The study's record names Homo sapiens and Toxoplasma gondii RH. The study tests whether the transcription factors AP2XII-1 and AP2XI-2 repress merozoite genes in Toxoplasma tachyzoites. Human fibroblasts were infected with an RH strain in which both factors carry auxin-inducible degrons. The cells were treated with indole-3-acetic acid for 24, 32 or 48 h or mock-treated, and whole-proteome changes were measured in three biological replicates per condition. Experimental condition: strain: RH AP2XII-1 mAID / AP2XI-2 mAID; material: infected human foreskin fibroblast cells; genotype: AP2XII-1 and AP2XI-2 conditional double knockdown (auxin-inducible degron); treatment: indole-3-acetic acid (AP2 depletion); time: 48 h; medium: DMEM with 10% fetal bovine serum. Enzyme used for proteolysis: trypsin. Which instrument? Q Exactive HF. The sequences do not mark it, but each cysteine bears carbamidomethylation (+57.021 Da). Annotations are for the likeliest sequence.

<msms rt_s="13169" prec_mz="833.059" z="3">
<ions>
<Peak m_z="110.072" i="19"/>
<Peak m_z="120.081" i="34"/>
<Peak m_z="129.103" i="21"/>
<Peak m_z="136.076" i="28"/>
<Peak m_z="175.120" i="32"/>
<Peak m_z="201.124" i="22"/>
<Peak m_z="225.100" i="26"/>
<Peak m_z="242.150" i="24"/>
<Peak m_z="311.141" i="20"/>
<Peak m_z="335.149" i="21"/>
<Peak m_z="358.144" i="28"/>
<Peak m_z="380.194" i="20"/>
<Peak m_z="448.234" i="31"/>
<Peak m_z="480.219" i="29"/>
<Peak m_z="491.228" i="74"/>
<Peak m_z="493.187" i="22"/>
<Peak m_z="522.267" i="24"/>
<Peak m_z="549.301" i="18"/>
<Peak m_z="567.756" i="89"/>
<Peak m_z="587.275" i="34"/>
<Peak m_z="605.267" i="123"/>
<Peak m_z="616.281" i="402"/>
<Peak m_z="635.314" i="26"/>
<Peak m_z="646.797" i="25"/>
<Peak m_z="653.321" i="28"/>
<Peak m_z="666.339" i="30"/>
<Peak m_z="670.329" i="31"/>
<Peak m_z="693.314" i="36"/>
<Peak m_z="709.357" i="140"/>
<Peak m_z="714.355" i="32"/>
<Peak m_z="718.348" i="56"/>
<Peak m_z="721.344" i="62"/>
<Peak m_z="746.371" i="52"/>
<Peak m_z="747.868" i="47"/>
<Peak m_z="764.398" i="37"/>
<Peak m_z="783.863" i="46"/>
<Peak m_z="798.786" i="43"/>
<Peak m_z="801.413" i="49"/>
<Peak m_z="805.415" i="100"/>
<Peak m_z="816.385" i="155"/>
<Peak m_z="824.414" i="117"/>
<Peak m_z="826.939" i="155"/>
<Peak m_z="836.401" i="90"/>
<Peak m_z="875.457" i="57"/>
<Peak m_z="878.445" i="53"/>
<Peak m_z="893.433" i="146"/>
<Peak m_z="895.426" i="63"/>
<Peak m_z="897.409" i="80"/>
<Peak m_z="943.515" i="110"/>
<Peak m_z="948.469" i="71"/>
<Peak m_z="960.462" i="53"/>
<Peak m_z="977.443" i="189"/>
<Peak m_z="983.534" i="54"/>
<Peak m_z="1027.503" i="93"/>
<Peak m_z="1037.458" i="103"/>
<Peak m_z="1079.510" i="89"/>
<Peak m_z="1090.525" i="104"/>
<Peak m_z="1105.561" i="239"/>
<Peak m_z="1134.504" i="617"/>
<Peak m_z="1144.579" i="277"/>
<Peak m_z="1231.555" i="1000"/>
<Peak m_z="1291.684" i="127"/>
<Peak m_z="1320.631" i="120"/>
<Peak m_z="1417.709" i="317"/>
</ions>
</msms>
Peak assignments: 175.120 [y_1] | 335.149 [y_2] | 448.234 [y_3] | 721.344 [y_5] | 1037.458 [y_8] | 1134.504 [y_9] | 567.756 [y_9^2+] | 1231.555 [y_10] | 616.281 [y_10^2+] | 897.409 [b_8] | 120.081 [imm(F)]
Hits: {"AVSFTEFDIQQPPSDNSWLCR": "probable"}
Formula: C110H161N29O36S | Calculated monoisotopic mass: 2496.1380 Da | Explained intensity: 38% | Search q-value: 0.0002 | Measured neutral mass: 2496.155 Da | Order taken from the database: A1-D8, I9-Q11, S14-N16, S17-W18